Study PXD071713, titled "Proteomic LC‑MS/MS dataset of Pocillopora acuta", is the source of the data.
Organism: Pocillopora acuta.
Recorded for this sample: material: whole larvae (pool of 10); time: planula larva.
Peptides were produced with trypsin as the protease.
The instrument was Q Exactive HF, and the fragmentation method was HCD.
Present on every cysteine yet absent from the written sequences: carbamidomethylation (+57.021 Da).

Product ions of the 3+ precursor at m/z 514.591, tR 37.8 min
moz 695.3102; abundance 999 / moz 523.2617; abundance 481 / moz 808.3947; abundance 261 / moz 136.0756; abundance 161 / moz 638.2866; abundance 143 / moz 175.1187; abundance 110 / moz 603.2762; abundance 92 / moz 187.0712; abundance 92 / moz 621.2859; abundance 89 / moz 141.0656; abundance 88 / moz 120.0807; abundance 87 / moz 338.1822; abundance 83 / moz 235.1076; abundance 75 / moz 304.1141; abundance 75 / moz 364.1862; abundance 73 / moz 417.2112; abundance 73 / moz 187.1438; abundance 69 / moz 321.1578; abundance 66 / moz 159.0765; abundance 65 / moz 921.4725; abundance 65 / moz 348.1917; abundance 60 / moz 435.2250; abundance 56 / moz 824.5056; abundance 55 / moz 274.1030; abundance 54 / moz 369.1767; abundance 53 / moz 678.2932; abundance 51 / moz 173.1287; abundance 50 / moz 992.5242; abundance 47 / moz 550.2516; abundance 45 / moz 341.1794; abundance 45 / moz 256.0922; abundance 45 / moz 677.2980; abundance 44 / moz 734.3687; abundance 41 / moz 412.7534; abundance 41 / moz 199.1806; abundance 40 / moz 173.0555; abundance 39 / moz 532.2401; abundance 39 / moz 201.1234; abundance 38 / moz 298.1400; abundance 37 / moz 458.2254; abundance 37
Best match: ADSLYALIGDGQYR
Conf.: 99%
Modified residues: none
Calculated mass: 1540.7522 Da
Cleavages seen: 10 of 13
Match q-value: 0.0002
Precursor neutral mass: 1540.751 Da
Residues whose order the peaks leave open: A1-D2, L4-Y5, G11-Q12
Peak annotations:
Imm-Y	136.0756
a2	159.0765
internal GD	173.0555
internal SL-CO	173.1287
y1	175.1187
b2	187.0712
internal SL	201.1234
internal YA	235.1076
b3-H2O	256.0922
b3	274.1030
y2-NH3	321.1578
y2	338.1822
internal LYA	348.1917
internal SLY	364.1862
b4-H2O	369.1767
internal SLYA	435.2250
y4	523.2617
b5-H2O	532.2401
b5	550.2516
b6-H2O	603.2762
b6	621.2859
y5	638.2866
y6-H2O	677.2980
y6	695.3102
b7	734.3687
y7	808.3947
y8	921.4725
y9	992.5242